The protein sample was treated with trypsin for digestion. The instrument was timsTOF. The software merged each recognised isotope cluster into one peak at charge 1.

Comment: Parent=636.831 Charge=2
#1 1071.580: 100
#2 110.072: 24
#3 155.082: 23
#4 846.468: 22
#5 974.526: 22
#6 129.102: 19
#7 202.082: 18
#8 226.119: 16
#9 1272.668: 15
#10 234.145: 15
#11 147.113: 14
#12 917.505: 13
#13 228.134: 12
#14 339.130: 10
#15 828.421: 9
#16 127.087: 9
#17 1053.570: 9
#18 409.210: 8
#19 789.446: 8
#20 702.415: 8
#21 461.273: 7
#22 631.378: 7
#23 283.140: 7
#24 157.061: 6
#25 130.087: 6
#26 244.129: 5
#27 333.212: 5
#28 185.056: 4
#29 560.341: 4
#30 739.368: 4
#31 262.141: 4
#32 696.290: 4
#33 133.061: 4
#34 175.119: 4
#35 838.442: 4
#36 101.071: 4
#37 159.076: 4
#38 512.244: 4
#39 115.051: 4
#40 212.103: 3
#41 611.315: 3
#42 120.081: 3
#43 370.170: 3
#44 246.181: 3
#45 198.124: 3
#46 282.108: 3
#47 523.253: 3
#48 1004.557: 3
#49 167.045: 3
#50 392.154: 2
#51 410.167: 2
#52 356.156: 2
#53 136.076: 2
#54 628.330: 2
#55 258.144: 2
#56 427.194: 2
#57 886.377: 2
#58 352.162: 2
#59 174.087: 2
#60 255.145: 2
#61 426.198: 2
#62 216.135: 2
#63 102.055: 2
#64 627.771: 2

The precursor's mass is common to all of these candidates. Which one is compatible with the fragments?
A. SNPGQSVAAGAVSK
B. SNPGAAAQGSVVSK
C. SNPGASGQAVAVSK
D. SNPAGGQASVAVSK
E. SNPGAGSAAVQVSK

Choose E, SNPGAGSAAVQVSK.

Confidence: high, 99%
Fragment matches: immonium Q = 101.071 | PG-CO internal = 127.087 | y1-H2O = 129.102 | y1-NH3 = 130.087 | y1 = 147.113 | PG internal = 155.082 | SA internal = 159.076 | a2 = 174.087 | b2-NH3 = 185.056 | b2 = 202.082 | NP internal = 212.103 | y2-H2O = 216.135 | PGA internal = 226.119 | VQ internal = 228.134 | y2 = 234.145 | b3-NH3 = 282.108 | PGAG internal = 283.140 | y3 = 333.212 | b4-NH3 = 339.130 | b4 = 356.156 | PGAGS internal = 370.170 | b5-NH3 = 410.167 | b5 = 427.194 | y4 = 461.273 | y5 = 560.341 | y6 = 631.378 | b9-NH3 = 696.290 | y7 = 702.415 | y8 = 789.446 | y9 = 846.468 | y10 = 917.505 | y11 = 974.526 | y12-H2O = 1053.570 | y12 = 1071.580